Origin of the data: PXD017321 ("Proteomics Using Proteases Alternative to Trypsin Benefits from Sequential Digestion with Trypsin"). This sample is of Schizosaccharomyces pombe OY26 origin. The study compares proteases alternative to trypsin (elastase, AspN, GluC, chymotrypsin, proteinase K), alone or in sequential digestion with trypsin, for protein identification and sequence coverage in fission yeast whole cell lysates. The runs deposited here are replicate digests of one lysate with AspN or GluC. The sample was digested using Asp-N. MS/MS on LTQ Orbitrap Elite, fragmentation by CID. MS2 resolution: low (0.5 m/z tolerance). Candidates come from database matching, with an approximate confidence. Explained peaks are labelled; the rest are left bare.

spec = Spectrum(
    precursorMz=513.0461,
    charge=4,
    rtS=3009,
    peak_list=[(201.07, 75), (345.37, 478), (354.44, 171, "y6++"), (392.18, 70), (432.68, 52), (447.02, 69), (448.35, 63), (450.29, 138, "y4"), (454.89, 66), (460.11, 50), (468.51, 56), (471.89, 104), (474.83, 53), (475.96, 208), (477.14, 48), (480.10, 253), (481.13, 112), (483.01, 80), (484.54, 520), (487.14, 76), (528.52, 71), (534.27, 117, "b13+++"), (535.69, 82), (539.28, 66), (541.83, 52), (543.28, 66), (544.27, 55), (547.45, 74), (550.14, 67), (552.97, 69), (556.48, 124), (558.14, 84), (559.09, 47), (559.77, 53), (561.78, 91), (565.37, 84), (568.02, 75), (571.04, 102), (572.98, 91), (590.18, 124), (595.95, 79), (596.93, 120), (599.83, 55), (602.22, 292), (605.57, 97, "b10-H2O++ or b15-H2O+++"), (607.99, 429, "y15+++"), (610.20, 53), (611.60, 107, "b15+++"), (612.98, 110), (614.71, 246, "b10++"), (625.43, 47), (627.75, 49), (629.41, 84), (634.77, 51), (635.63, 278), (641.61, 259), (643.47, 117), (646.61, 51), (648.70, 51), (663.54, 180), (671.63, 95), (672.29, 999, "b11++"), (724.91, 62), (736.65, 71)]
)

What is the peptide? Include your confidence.
DIKRLIGRKFDEKTMAK 99%

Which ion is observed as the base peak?
The peak at m/z 672.29 is assigned to b11++, which represents the first 11 residues (DIKRLIGRKFD), charge 2+.

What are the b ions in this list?
b10, b11, b13 and b15.

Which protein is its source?
Endoplasmic reticulum chaperone BiP (bip1, P36604), residues 100 to 116.

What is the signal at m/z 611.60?
m/z: 611.60 | Ion: b15+++ | Description: the first 15 residues (DIKRLIGRKFDEKTM), charge 3+